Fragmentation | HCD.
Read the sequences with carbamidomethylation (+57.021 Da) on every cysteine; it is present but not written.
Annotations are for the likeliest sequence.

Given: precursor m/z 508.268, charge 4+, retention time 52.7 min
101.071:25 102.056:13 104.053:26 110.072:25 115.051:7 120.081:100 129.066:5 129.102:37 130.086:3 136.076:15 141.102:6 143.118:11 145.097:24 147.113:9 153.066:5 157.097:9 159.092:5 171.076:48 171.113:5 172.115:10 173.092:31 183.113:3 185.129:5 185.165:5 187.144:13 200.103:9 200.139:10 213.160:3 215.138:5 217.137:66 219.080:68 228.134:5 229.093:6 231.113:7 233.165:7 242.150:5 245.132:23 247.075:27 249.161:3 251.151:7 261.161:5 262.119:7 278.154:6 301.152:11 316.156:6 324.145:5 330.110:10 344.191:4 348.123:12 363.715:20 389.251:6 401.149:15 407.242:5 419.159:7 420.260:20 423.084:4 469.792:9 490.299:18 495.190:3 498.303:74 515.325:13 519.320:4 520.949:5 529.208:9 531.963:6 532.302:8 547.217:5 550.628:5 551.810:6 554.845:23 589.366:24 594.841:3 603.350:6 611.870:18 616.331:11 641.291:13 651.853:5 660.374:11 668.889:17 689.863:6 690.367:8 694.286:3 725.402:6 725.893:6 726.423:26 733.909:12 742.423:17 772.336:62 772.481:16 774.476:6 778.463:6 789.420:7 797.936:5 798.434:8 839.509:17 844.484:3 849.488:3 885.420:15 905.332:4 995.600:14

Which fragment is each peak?
389.251 -> y(3), 490.299 -> y(4), 589.366 -> y(5), 726.423 -> y(6), 363.715 -> y(6)^2, 839.509 -> y(7), 420.260 -> y(7)^2, 469.792 -> y(8)^2, 995.600 -> y(9), 498.303 -> y(9)^2, 554.845 -> y(10)^2, 611.870 -> y(11)^2, 668.889 -> y(12)^2, 742.423 -> y(13)^2, 247.075 -> b(2), 348.123 -> b(3), 419.159 -> b(4), 547.217 -> b(5), 694.286 -> b(6), 115.051 -> y(1)-H2O, 603.350 -> y(11)-NH3^2, 660.374 -> y(12)-NH3^2, 733.909 -> y(13)-NH3^2, 797.936 -> y(14)-NH3^2, 330.110 -> b(3)-H2O, 401.149 -> b(4)-H2O, 529.208 -> b(5)-H2O, 219.080 -> a(2), 129.102 -> int. GV-CO, 143.118 -> int. LG-CO, 145.097 -> int. TA-CO, 157.097 -> int. GV, 171.113 -> int. LG, 173.092 -> int. TA, 185.165 -> int. VL-CO, 200.103 -> int. AQ, 200.139 -> int. NL-CO, 213.160 -> int. VL, 228.134 -> int. NL, 229.093 -> int. NN, 251.151 -> int. LH, 262.119 -> int. FN, 301.152 -> int. TAQ, 407.242 -> int. GVLH, 101.071 -> imm Q, 104.053 -> imm M, 110.072 -> imm H, 120.081 -> imm F, 798.434 -> y(14)-NH3^2 isotope

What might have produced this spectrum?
{"DMTAQFNNLGVLHVTKKN": "secure, 99%"}

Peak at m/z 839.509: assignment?
The peak at m/z 839.509 is y(7): the last 7 residues (LHVTKKN), charge 1+.

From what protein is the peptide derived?
Nuclear factor NF-kappa-B p100 subunit (NFKB2, Q00653), residues 128 to 145.

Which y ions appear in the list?
y3, y4, y5, y6, y7, y8, y9, y10, y11, y12 and y13.